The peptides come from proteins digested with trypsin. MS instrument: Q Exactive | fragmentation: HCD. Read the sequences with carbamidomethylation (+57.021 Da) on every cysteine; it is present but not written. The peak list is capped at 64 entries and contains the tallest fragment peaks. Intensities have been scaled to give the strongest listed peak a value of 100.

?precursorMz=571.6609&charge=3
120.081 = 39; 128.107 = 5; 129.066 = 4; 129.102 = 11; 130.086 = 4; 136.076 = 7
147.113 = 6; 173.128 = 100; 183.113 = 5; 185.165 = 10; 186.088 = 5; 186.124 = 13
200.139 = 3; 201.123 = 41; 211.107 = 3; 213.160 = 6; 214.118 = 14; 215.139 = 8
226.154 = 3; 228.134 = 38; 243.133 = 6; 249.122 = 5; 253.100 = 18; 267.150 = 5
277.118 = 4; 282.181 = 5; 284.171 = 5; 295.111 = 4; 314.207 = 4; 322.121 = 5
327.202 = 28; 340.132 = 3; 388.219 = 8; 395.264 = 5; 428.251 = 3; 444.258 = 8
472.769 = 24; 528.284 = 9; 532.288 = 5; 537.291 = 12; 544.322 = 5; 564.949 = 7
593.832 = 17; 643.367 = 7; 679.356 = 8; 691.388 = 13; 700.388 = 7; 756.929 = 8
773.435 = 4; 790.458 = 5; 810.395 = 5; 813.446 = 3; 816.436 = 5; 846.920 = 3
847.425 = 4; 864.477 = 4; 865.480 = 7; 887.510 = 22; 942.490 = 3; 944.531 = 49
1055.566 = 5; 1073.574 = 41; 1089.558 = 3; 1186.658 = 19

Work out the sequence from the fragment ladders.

The precursor sits at m/z 571.6609 with charge 3+, so the neutral mass is 1711.961 Da.

y series, read from the C-terminus, starting from water plus a proton (19.018):
y1 147.113: +128.095 = K
y 388.219: +241.106 = an open gap
y 544.322: +156.103 = R
y 691.388: +147.066 = F
y 790.458: +99.070 = V
y 887.510: +97.052 = P
y 944.531: +57.021 = G
y 1073.574: +129.043 = E
y 1186.658: +113.084 = L/I
The whole peptide (MH+) lies 526.31 above the last y ion, matching an open gap

b fragments, read from the N-terminus, starting with one proton (1.007):
b2 201.123: +200.116 = possibly L/I + S, or T + V
b3 314.207: +113.084 = L/I
b4 428.251: +114.044 = N

Between the cleavages of b 428.251 and y 1186.658, by the precursor mass: 99.07 = V

The steps fix [200.116 Da]LNVLEGPVFR[241.106 Da]K, where a mass stands for residues that they leave open. L is written for L/I.

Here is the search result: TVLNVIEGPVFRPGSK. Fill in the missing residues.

TV accounts for the 200.116 gap (calc. 200.116).
PGS accounts for the 241.106 gap (calc. 241.106).
Total: 1711.962 Da calculated, 1711.961 Da from the precursor.

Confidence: 0.99
Annotation: 120.081 (imm F), 129.102 (y1-H2O), 130.086 (y1-NH3), 147.113 (y1), 173.128 (a2), 183.113 (b2-H2O), 185.165 (int(VL-CO)), 186.124 (int(NV-CO)), 200.139 (int(LN-CO)), 201.123 (b2), 213.160 (int(VL)), 214.118 (int(NV)), 215.139 (int(IE-CO)), 228.134 (int(LN)), 243.133 (int(IE)), 314.207 (b3), 327.202 (int(VLN)), 388.219 (y4), 428.251 (b4), 444.258 (y8(2+)), 472.769 (y9(2+)), 528.284 (y10-H2O(2+)), 537.291 (y10(2+)), 544.322 (y5), 593.832 (y11(2+)), 643.367 (y12(2+)), 691.388 (y6), 700.388 (y13(2+)), 756.929 (y14(2+)), 773.435 (y7-NH3), 790.458 (y7), 887.510 (y8), 944.531 (y9), 1055.566 (y10-H2O), 1073.574 (y10), 1186.658 (y11)